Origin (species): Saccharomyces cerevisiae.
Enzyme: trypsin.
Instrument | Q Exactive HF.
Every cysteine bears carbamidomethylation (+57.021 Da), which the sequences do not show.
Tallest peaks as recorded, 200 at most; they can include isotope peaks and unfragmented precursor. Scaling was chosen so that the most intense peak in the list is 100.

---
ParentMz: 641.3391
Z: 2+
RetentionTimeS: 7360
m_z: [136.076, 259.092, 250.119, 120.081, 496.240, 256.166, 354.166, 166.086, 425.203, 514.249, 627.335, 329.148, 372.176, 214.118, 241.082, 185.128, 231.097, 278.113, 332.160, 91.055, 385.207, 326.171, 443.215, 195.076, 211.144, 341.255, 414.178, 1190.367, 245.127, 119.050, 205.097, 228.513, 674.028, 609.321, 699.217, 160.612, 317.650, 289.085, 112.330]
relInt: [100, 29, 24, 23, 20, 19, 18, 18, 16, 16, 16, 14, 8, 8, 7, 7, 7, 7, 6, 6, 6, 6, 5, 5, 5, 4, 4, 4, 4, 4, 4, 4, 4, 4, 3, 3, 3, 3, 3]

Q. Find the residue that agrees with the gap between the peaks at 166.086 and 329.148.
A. Difference 163.062, in line with tyrosine (Y) (residue mass 163.063).

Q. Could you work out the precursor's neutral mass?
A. 1280.664 Da, which is the difference m/z − 1.00728 multiplied by 2.

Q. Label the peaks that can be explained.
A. {"166.086": "y1 +F", "329.148": "y2 +Y", "259.092": "b2 +EE", "372.176": "b3 +I", "443.215": "b4 +A", "514.249": "b5 +A", "627.335": "b6 +L", "241.082": "b2-H2O", "354.166": "b3-H2O", "425.203": "b4-H2O", "496.240": "b5-H2O", "609.321": "b6-H2O", "231.097": "a2", "185.128": "int. IA", "214.118": "int. VN", "250.119": "int. NY-CO", "256.166": "int. IAA", "278.113": "int. NY", "385.207": "int. EIAA", "120.081": "immonium F", "136.076": "immonium Y"}

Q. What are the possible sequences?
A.
* EEIAALIVNYF: 99%

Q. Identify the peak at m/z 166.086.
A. Ion y1 is the peak at m/z 166.086: the last residue (F), charge 1+.

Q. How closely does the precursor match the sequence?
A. Calculated m/z: 641.3399; error: -1.3 ppm.